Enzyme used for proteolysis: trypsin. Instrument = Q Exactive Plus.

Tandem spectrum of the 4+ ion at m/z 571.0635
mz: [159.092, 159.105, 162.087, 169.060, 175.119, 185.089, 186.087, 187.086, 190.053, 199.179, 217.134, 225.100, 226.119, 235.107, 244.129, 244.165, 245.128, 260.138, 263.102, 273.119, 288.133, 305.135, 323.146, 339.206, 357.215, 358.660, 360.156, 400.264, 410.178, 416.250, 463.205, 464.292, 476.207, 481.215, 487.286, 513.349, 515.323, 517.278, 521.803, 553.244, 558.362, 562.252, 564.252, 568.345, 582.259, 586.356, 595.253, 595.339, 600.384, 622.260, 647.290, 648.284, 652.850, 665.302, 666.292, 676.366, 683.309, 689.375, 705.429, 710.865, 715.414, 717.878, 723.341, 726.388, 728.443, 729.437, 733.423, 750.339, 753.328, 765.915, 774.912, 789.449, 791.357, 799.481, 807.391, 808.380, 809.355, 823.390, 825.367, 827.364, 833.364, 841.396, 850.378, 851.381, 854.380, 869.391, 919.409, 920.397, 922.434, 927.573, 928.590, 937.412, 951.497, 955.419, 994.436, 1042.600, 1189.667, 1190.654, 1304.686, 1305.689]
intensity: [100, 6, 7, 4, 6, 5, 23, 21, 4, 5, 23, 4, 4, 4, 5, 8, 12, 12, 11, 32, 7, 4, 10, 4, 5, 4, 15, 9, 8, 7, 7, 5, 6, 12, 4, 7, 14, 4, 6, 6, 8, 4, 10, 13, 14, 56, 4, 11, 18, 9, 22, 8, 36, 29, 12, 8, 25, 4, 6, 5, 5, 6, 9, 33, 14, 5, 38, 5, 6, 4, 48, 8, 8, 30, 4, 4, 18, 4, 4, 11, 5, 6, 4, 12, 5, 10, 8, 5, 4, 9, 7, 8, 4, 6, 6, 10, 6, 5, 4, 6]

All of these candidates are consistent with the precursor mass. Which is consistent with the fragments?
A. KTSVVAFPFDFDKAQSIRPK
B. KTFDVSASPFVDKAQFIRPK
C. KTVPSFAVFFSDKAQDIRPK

A fits best. Matching b and y ions: 21 for A, 3 for B and 6 for C.

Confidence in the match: 99%
Explained peaks: b3^2 = 159.092; internal FP-CO = 217.134; internal FD-CO = 235.107; internal DK = 244.129; y2 = 244.165; internal FP = 245.128; internal FD = 263.102; internal SVVA = 357.215; internal PFD = 360.156; y3 = 400.264; b4 = 416.250; y8^2 = 464.292; y4 = 513.349; b5 = 515.323; y9^2 = 521.803; a6 = 558.362; b6-H2O = 568.345; b6 = 586.356; y10^2 = 595.339; y5 = 600.384; y11^2 = 652.850; a7 = 705.429; b7-H2O = 715.414; y12-NH3^2 = 717.878; y12^2 = 726.388; y6 = 728.443; b7 = 733.423; y13-H2O^2 = 765.915; y13^2 = 774.912; y7 = 799.481; y8 = 927.573; y9 = 1042.600; y10 = 1189.667; y11 = 1304.686; y11 iso1 = 1305.689